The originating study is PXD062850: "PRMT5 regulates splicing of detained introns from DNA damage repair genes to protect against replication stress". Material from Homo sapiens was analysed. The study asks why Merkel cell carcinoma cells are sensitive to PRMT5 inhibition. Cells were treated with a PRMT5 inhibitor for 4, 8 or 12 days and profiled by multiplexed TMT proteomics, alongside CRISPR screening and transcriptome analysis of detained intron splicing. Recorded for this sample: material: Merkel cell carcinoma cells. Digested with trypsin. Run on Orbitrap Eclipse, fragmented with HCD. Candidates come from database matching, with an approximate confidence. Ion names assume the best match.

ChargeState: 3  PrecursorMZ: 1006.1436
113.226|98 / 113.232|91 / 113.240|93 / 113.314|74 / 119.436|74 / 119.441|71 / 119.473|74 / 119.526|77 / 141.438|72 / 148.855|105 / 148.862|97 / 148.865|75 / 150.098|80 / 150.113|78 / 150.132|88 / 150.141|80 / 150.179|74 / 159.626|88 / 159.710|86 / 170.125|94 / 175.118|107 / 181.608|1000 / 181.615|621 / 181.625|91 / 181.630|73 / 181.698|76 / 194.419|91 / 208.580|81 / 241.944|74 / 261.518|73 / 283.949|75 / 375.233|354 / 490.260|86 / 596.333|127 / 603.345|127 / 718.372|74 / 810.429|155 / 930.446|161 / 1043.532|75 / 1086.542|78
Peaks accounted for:
y1 175.118
y3 375.233
y4 490.260
y5 603.345
y6 718.372
y8 930.446
y9 1043.532
b3 596.333
b5 810.429
b7 1086.542
Interpretation: [TMTpro]-AGYVDFENGQWATDDIPDDLN[Deamidated]SIR
Reliability: probable
Runners-up: n/a
Modifications: a TMTpro tag on the N-terminus and deamidation on N21
Matched intensity: 25%
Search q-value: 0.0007
From protein: Double-stranded RNA-specific adenosine deaminase (ADAR, P55265)
Species: Homo sapiens
Order taken from the database: A1-Y3, V4-D5, F6-E7, N8-D15, P17-D18, S22-I23